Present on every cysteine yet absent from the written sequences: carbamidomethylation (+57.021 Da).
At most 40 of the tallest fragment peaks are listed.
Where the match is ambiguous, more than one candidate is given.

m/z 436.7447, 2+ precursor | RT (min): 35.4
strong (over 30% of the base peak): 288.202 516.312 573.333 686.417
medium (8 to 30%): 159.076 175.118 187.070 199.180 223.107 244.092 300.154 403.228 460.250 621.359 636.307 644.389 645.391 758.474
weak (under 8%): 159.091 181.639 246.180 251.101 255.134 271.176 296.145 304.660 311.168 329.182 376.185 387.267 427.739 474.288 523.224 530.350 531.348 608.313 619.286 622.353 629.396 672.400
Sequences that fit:
* GEGLLDLR [50%]
* DALLGDIR [50%]
Different peptides fit this precursor.
Observed mass: 871.475 Da
Annotation for the first candidate: 288.202 is y2, 686.417 is y6, 516.312 is y4, 187.070 is b2, 159.076 is a2, 244.092 is b3, 175.118 is y1, 403.228 is y3, 300.154 is int(EGL), 629.396 is y5, 271.176 is y2-NH3, 427.739 is precursor-H2O++

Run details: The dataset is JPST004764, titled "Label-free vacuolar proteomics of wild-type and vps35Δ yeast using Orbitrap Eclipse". Taxon: Saccharomyces cerevisiae. Experimental condition: strain: BY4741; material: isolated vacuoles; genotype: vps35 deletion; time: stationary phase. Proteins were subjected to digestion with trypsin. The peptide ions were fragmented by HCD; the mass spectrometer was Orbitrap Eclipse.